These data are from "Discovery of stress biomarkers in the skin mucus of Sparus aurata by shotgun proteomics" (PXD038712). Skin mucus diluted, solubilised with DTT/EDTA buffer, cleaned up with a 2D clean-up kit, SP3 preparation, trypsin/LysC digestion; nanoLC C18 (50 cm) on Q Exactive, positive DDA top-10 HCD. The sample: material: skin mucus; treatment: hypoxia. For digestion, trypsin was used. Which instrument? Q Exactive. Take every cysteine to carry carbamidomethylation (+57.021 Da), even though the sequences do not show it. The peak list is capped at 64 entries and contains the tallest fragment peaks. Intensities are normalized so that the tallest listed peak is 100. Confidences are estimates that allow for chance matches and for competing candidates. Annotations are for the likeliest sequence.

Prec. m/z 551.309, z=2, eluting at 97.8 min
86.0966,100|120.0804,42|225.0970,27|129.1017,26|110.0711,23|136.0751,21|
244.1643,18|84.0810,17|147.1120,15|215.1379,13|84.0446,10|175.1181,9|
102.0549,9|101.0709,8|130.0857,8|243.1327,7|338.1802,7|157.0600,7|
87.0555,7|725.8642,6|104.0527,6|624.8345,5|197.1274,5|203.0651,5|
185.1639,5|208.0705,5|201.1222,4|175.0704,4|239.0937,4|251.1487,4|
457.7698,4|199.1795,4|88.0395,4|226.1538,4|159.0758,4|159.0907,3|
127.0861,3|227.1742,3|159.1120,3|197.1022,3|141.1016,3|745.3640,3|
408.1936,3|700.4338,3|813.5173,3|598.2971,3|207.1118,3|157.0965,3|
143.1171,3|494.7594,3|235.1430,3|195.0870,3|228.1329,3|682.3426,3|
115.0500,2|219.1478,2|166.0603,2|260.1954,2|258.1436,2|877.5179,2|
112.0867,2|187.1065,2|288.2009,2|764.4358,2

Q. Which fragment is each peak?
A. imm(K-NH3) at 84.08 | imm(L/I) at 86.10 | imm(M) at 104.05 | imm(H) at 110.07 | imm(F) at 120.08 | y1-H2O at 129.10 | y1-NH3 at 130.09 | y1 at 147.11 | a2 at 197.10 | int IL-CO at 199.18 | b2 at 225.10 | y2-H2O at 226.15 | int IL at 227.17 | y2 at 244.16 | int HI at 251.15 | b3 at 338.18 | int LM(+15.99)F at 408.19 | b5 at 598.30 | y6-CH4SO at 700.43 | b6 at 745.36 | y6 at 764.44 | y7-CH4SO at 813.52 | y7 at 877.52

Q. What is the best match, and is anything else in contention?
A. SHILM(+15.99)FLPK
Est. probability: 99%
Other possibilities: nothing close